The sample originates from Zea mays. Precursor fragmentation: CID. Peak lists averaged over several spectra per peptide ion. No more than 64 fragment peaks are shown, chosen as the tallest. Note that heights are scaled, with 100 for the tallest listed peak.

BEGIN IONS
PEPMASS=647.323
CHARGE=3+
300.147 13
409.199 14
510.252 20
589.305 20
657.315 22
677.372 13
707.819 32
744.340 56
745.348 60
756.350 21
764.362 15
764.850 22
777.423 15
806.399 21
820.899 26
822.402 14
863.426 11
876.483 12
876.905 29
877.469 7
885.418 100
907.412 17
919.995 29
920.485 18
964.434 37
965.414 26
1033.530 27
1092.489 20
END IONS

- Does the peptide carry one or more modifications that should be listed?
  No, there is none to report.

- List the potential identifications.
  GIELLHNAQGYSFTFDK
Probability: 99%

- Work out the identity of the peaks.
  885.418 is y15^2; 744.340 is y6; 964.434 is y8; 707.819 is y12^2; 876.905 is y15-NH3^2; 1033.530 is b10; 820.899 is y14^2; 657.315 is y5; 1092.489 is y9; 510.252 is y4; 907.412 is y7; 764.362 is y13^2; 777.423 is b7; 409.199 is y3; 300.147 is b3

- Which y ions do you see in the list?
  y3, y4, y5, y6, y7, y8, y9, y12, y13, y14 and y15.

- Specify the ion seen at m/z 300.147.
  Ion b3 is the peak at m/z 300.147: the first 3 residues (GIE), charge 1+.

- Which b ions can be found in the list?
  b3, b7 and b10.